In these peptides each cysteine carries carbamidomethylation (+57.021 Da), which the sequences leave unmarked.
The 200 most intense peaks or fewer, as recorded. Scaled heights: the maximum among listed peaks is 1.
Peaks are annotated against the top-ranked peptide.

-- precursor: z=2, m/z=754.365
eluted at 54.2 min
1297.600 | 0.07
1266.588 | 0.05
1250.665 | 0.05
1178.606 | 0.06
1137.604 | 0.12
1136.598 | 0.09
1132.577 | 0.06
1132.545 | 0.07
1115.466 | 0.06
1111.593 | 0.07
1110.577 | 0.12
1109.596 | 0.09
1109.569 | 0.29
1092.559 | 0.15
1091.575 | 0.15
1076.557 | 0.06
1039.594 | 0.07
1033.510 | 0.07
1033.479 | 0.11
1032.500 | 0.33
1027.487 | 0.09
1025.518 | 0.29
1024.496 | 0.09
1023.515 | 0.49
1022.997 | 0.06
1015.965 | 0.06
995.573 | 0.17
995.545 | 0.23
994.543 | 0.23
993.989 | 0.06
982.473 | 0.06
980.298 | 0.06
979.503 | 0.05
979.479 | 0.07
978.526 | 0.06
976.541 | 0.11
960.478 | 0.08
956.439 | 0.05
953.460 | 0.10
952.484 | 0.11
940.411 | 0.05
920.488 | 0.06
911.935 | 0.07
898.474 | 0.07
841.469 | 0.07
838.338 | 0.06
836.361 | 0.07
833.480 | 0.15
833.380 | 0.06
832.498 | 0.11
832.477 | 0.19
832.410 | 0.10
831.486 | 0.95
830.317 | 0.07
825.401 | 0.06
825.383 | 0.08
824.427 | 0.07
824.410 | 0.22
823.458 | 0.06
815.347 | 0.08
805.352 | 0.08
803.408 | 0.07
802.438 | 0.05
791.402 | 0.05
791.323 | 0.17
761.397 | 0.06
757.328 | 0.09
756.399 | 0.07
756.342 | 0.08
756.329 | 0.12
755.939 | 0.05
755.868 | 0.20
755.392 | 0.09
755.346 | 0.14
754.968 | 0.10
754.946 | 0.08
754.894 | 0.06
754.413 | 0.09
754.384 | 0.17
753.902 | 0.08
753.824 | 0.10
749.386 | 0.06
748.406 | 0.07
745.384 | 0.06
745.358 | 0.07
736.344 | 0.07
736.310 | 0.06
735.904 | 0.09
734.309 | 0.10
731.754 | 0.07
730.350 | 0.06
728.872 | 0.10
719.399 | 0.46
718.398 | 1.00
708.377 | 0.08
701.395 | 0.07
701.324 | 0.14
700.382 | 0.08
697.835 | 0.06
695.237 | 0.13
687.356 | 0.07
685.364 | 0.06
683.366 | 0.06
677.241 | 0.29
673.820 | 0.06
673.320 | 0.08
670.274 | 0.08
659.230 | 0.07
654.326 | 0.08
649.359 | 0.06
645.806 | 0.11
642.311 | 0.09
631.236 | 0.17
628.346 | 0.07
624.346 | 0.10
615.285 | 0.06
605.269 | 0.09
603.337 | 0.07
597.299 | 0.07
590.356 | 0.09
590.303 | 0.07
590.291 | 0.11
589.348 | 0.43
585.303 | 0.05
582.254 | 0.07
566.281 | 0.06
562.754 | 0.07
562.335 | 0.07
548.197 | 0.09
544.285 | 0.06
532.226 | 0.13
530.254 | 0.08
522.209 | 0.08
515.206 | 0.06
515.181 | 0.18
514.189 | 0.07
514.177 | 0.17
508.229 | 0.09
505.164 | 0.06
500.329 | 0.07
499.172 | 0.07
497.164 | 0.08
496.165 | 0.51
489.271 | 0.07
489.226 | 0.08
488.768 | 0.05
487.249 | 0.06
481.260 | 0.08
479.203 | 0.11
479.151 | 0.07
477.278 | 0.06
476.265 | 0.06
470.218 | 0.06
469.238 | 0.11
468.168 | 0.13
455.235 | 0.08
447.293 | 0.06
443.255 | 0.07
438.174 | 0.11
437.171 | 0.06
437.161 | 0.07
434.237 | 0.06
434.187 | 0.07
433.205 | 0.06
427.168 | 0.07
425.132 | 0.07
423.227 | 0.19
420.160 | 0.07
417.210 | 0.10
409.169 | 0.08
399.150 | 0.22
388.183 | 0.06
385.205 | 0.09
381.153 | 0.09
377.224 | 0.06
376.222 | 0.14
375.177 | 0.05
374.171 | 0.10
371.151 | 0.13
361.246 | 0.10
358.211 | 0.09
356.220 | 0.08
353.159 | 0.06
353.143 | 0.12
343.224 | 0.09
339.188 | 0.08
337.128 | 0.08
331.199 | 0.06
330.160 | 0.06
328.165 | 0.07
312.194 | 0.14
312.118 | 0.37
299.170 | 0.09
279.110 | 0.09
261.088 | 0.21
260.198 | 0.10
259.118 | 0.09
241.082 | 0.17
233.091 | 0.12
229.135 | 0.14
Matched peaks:
260.198: y2 +IK
361.246: y3 +T
718.398: y6 +ELD
831.486: y7 +L
994.543: y8 +Y
1109.569: y9 +D
241.082: b2 +(pyro)-EE
312.118: b3 +A
399.150: b4 +S
514.177: b5 +D
677.241: b6 +Y
700.382: y6-H2O
976.541: y8-H2O
488.768: y8-H2O++
590.291: y10-NH3++
496.165: b5-H2O
659.230: b6-H2O
745.358: prec-H2O++
356.220: int LEL
497.164: b5-H2O 13C
719.399: y6 13C
995.545: y8 13C
1110.577: y9 13C
Hits:
  (pyro)-EEASDYLELDTIK, 0.75
  anything else, 0.25
Neutral mass: 1506.715 Da

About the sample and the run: The origin of the sample is Homo sapiens. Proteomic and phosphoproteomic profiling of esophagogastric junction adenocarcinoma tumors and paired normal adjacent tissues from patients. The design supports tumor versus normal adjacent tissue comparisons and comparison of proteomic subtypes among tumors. Experimental condition: material: esophagogastric junction tissue. Protein digestion was performed with trypsin. Instrument = autoflex.